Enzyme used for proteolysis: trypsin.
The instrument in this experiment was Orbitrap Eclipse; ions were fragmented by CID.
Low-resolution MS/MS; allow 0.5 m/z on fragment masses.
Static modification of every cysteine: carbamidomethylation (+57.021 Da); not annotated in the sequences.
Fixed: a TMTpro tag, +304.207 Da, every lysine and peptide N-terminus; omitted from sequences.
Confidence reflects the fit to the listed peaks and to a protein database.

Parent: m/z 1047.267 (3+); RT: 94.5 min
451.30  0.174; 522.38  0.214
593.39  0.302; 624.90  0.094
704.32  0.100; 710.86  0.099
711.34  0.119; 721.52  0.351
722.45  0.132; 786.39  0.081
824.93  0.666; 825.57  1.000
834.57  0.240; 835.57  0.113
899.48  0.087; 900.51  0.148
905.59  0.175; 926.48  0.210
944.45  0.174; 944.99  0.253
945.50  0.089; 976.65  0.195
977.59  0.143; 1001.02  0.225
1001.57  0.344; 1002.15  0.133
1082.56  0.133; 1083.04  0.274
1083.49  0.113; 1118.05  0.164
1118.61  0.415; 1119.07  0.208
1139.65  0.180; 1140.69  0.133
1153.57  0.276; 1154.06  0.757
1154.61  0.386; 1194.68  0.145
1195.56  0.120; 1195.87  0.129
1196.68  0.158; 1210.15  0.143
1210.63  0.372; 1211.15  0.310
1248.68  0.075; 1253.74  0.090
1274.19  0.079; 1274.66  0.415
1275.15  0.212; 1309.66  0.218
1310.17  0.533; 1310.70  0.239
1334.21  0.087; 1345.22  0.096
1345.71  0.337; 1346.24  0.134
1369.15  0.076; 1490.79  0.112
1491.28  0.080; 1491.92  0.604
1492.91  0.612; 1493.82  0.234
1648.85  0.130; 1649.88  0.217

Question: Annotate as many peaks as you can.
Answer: 451.30 [y1 +K]; 522.38 [y2 +A]; 593.39 [y3 +A]; 721.52 [y4 +Q]; 834.57 [y5 +I]; 905.59 [y6 +A]; 976.65 [y7 +A]; 1139.65 [y8 +Y]; 1491.92 [y12]; 1369.15 [y21^2+]; 1248.68 [b6]; 624.90 [b6^2+]; 710.86 [b8^2+ +GD]; 1648.85 [b10 +LD]; 824.93 [b10^2+]; 944.99 [b13^2+ +PAA]; 1001.02 [b14^2+ +L]; 1083.04 [b15^2+ +Y]; 1118.61 [b16^2+ +A]; 1154.06 [b17^2+ +A]; 1210.63 [b18^2+ +I]; 1274.66 [b19^2+ +Q]; 1310.17 [b20^2+ +A]; 1345.71 [b21^2+ +A]; 722.45 [y4 M+1]; 835.57 [y5 M+1]; 977.59 [y7 M+1]; 1140.69 [y8 M+1]; 1492.91 [y12 M+1]

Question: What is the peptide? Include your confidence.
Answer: VAPKEDGDLDPAALYAAIQAAK
Confidence: 99%

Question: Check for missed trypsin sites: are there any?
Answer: The enzyme failed to cut after K4, giving a count of 1.

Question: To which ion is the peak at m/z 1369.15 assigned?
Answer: The identity of the m/z 1369.15 peak is y21^2+: the last 21 residues (APKEDGDLDPAALYAAIQAAK), charge 2+.

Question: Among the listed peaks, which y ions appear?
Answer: y1, y2, y3, y4, y5, y6, y7, y8, y12 and y21.